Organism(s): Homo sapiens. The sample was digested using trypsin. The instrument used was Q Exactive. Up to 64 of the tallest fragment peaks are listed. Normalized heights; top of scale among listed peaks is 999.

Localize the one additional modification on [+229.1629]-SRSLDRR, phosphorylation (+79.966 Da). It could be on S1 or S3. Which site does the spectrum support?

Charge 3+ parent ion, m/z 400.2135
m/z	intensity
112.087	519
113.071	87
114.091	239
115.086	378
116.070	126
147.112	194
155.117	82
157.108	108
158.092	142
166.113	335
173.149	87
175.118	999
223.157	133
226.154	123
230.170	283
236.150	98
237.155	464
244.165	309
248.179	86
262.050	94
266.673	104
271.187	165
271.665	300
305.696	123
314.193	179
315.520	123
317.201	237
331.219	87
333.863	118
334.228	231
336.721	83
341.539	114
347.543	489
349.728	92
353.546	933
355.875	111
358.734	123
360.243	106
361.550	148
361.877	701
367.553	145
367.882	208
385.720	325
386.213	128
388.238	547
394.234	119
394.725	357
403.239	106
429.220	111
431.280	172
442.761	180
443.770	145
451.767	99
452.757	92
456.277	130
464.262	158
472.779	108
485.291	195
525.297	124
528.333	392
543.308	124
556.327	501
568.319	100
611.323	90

The site turns out to be S3: [+229.1629]-SRS[+79.9663]LDRR. A modification at S3 accounts for b2++ at 237.155 and b1+ at 317.201, whereas one at S1 does not.

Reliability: very high
Identified fragments:
- 112.087: imm(R-NH3)
- 157.108: y1-H2O+
- 158.092: y1-NH3+
- 166.113: y2++
- 175.118: y1+
- 230.170: cleaved tag
- 237.155: b2++
- 271.665: b3-H3PO4++
- 314.193: y2-NH3+
- 317.201: b1+
- 331.219: y2+
- 367.553: precursor-H3PO4+++
- 385.720: b5-H3PO4++
- 429.220: y3-NH3+
- 456.277: b2-NH3+